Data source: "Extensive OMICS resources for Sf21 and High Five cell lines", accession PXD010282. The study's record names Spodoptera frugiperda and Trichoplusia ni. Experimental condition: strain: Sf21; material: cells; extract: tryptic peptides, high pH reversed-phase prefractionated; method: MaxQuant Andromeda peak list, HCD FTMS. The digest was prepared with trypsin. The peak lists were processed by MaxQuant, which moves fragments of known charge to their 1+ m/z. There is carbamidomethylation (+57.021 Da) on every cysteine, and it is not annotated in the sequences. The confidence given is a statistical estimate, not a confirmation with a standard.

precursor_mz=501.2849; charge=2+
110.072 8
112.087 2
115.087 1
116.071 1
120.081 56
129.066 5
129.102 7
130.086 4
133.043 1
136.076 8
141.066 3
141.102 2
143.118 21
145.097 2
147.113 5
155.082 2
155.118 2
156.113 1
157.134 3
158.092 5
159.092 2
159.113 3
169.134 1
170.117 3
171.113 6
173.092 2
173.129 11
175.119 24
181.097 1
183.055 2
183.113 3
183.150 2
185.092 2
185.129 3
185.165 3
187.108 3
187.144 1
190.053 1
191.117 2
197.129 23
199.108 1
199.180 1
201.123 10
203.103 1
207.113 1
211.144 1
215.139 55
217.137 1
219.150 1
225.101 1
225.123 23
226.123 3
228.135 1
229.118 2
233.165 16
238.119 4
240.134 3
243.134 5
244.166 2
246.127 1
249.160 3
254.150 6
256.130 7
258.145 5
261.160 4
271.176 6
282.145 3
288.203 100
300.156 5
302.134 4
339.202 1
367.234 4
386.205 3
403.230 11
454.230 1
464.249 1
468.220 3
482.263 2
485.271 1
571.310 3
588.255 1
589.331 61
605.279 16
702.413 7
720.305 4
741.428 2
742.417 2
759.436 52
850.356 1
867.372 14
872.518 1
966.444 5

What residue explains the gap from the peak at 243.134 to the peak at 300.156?
The interval measures 57.022 and matches glycine (G), residue mass 57.021.

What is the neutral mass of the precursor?
1000.555 Da, calculated as (m/z − 1.00728) × 2.

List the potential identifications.
1. ELGLSVDLR, probability 0.99

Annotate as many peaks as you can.
immonium R-NH3 (112.087), internal LG-CO (143.118), y1-NH3 (158.092), internal SV-CO (159.113), internal LG (171.113), internal LS-CO (173.129), y1 (175.119), internal LS-H2O (183.113), internal SV (187.108), internal LS (201.123), a2 (215.139), b2-H2O (225.123), internal DL (229.118), internal GLS-H2O (240.134), b2 (243.134), internal GLS (258.145), y2-NH3 (271.176), b3-H2O (282.145), y2 (288.203), b3 (300.156), internal SVD (302.134), y3-NH3 (386.205), y3 (403.230), b5-H2O (482.263), y4-NH3 (485.271), y5 (589.331), y6 (702.413), y7-H2O (741.428), y7 (759.436), y8 (872.518)